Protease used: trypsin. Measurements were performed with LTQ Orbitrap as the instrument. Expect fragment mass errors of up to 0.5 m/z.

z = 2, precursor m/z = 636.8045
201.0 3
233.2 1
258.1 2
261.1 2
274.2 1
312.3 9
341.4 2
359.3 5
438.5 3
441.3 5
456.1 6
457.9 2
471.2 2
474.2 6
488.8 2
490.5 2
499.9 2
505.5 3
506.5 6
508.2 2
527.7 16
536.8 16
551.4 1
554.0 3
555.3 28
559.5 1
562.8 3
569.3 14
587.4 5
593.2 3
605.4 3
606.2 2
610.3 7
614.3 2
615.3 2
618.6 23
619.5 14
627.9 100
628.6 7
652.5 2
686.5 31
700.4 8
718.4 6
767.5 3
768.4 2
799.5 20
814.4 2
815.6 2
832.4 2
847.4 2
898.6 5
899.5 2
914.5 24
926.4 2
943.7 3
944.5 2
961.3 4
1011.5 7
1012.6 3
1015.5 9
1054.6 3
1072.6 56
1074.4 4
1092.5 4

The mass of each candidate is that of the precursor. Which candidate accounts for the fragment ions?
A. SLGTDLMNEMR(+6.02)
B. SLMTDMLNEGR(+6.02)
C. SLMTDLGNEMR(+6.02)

SLGTDLMNEMR(+6.02) (A). The b and y ion matches total 21 for A, 6 for B and 12 for C.

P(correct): 99%
Peak labels: parent-H2O^2+ at 627.9 | y9 at 1072.6 | y5 at 686.5 | y4 at 555.3 | y7 at 914.5 | y6 at 799.5 | y9^2+ at 536.8 | b6-H2O at 569.3 | y8 at 1015.5 | y2 at 312.3 | b7-H2O at 700.4 | b7 at 718.4 | b5 at 474.2 | y3 at 441.3 | b6 at 587.4 | b4 at 359.3 | b10 at 1092.5 | y9-H2O at 1054.6 | b8-NH3 at 815.6 | b8-H2O at 814.4